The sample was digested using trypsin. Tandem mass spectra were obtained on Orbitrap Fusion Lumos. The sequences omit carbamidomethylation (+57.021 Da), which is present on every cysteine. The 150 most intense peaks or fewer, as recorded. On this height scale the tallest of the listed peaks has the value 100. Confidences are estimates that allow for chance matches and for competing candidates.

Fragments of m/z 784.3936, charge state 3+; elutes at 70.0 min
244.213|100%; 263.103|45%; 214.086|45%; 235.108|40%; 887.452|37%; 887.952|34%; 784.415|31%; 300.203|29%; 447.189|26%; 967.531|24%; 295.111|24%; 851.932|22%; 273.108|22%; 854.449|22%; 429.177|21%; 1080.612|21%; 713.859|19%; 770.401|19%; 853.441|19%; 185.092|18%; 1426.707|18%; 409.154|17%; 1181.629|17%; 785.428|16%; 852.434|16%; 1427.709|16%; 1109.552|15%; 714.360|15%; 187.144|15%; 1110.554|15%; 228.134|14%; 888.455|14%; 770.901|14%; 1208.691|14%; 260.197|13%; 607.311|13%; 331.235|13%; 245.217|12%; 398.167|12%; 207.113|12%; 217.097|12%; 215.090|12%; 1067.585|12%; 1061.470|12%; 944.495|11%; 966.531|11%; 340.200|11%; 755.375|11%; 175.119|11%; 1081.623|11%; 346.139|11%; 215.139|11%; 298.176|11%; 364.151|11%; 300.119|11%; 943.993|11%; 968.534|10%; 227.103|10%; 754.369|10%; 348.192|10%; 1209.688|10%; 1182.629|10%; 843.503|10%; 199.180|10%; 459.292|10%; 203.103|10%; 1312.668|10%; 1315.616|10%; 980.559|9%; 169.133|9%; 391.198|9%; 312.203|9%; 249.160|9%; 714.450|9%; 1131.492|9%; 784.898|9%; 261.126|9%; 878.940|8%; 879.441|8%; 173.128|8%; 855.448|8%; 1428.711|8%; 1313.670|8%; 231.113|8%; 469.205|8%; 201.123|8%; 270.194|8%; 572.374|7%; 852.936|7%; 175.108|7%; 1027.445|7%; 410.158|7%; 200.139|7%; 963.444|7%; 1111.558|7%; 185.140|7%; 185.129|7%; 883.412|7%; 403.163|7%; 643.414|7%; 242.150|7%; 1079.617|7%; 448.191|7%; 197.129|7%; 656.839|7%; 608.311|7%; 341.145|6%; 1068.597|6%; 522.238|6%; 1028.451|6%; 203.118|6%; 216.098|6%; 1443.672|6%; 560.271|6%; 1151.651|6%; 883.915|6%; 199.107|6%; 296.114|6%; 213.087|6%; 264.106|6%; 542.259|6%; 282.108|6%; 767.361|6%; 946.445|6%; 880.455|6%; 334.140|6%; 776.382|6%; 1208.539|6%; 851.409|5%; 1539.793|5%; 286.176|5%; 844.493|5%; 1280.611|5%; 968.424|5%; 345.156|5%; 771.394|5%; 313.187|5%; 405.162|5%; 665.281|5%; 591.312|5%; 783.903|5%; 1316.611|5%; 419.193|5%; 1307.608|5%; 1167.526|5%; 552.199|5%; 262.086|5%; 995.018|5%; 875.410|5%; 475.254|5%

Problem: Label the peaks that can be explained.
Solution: 235.11 (a(2)), 260.20 (y(2)), 263.10 (b(2)), 264.11 (b(2) isotope), 286.18 (int. TIA), 313.19 (int. ALQ), 331.24 (y(3)), 346.14 (b(3)-H2O), 348.19 (int. IAY), 364.15 (b(3)), 391.20 (int. YIN), 447.19 (b(4)-H2O), 448.19 (b(4)-H2O isotope), 459.29 (y(4)), 522.24 (int. YINM), 560.27 (b(5)-H2O), 572.37 (y(5)), 591.31 (y(11) 2+), 643.41 (y(6)), 656.84 (y(12) 2+), 713.86 (y(13) 2+), 714.36 (y(13) 2+ isotope), 714.45 (y(7)), 770.40 (y(14) 2+), 770.90 (y(14) 2+ isotope), 851.93 (y(15) 2+), 852.43 (y(15) 2+ isotope), 852.94 (y(15) 2+ 2nd isotope), 878.94 (y(16)-NH3 2+), 879.44 (y(16)-NH3 2+ isotope), 887.45 (y(16) 2+), 887.95 (y(16) 2+ isotope), 888.46 (y(16) 2+ 2nd isotope), 943.99 (y(17) 2+), 944.50 (y(17) 2+ isotope), 980.56 (y(9)), 1067.59 (y(10)), 1068.60 (y(10) isotope), 1181.63 (y(11)), 1182.63 (y(11) isotope), 1312.67 (y(12)), 1313.67 (y(12) isotope), 1426.71 (y(13)), 1427.71 (y(13) isotope), 1428.71 (y(13) 2nd isotope), 1539.79 (y(14))

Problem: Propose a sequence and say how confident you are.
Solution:
1) FDTTIAYINMNSHEAALQAIK (99%)